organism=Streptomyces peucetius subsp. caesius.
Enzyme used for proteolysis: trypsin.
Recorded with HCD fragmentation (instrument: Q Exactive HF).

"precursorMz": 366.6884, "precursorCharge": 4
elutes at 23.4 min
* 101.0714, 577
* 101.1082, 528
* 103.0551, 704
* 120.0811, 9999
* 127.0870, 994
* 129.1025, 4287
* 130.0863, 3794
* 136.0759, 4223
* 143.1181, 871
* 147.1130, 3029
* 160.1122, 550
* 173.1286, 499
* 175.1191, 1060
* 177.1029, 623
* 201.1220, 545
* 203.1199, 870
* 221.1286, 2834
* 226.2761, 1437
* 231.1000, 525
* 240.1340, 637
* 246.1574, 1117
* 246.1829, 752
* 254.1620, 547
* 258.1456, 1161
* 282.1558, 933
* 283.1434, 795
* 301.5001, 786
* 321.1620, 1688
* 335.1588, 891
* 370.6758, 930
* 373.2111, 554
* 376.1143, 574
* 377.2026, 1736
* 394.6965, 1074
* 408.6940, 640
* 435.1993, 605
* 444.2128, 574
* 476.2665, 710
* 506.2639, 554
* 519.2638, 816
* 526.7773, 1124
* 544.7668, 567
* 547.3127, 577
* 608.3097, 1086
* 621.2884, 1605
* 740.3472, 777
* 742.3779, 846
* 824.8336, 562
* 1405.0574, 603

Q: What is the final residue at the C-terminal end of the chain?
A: That is lysine (K).

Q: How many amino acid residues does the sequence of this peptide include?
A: Peptide length = 12 residues.

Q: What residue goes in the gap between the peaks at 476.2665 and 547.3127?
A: Between the peaks lies a gap of 71.0462, matching alanine (A), for which the residue mass is 71.0371.

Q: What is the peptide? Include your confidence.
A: TFYDRPHAVTEK
Confidence in the match: 0.99
Other possibilities: none

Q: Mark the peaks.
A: y1 at 147.11 | y3 at 377.20 | y4 at 476.27 | y5 at 547.31 | y9++ at 526.78 | y10++ at 608.31 | y1-H2O at 129.10 | y1-NH3 at 130.09 | y2-H2O at 258.15 | a2 at 221.13 | internal-VT-CO at 173.13 | internal-VT at 201.12 | internal-RP at 254.16 | internal-YDR at 435.20 | imm. K at 101.11 | imm. F at 120.08 | imm. Y at 136.08

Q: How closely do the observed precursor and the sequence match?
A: Taking 366.6874 as the calculated m/z, the error equals +2.7 ppm.